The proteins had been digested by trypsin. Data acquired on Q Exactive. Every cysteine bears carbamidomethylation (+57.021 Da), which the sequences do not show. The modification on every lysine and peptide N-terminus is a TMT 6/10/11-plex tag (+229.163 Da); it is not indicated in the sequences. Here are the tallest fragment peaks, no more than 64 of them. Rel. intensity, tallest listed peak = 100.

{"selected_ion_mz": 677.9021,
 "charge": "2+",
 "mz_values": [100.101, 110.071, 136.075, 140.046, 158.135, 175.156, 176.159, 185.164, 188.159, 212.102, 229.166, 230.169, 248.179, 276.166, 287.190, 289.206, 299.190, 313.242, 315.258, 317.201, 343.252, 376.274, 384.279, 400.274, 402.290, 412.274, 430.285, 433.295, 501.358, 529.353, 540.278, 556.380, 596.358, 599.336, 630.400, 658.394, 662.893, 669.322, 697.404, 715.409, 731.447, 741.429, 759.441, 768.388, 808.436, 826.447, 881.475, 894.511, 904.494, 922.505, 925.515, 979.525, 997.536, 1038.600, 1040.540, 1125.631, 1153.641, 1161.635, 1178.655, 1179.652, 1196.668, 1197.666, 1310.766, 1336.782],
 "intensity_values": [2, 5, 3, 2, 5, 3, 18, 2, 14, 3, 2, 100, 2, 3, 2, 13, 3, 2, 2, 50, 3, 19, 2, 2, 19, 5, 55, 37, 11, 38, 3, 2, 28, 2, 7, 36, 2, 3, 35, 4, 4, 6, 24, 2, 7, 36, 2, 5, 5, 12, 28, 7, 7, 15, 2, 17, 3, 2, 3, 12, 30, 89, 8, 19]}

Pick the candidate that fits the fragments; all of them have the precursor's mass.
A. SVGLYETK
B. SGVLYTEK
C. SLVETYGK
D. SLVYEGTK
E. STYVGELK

Answer: C (SLVETYGK).

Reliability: 99%
Peaks accounted for:
mz,ion
230.169,tag ion
430.285,b2
317.201,b1
529.353,b3
433.295,y2
658.394,b4
826.447,y5
697.404,y4
596.358,y3
925.515,y6
759.441,b5
376.274,y1
402.290,a2
1038.600,y7
289.206,a1
922.505,b6
501.358,a3
630.400,a4
979.525,b7
808.436,y5-18
741.429,b5-18
904.494,b6-18
412.274,b2-18
894.511,a6
731.447,a5
136.075,imm. Y